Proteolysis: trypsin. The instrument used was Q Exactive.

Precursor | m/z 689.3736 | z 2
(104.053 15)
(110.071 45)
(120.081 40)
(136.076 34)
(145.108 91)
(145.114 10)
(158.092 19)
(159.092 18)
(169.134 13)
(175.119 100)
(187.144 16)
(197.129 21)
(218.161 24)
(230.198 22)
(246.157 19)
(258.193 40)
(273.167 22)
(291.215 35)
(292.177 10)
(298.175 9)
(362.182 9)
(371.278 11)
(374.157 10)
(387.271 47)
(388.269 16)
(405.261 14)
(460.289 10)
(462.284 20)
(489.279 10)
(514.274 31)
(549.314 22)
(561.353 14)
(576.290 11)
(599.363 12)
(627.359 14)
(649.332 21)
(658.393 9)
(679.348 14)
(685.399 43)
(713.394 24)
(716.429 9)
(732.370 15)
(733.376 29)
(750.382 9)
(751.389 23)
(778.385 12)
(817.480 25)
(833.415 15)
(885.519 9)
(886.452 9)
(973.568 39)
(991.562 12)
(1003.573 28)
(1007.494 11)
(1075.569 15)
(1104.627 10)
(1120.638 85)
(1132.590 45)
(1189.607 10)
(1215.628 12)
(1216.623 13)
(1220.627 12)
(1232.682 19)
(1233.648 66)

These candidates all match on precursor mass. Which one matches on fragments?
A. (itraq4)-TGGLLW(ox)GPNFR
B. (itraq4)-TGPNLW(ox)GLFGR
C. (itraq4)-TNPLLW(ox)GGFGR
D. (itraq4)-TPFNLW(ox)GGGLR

Which one? B, (itraq4)-TGPNLW(ox)GLFGR. Matched b and y ion counts: 4 for A, 9 for B, 3 for C and 3 for D.

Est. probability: 0.90
Labelled peaks:
mz,ion
175.12,y1+
145.11,cleaved tag
1132.59,y10+
120.08,F immonium
514.27,b4+
218.16,a1+
751.39,y6+
549.31,y5+
246.16,b1+
158.09,y1-NH3+
159.09,W immonium
1075.57,y9+
627.36,b5+
599.36,a5+
362.18,y3-NH3+
886.45,b7+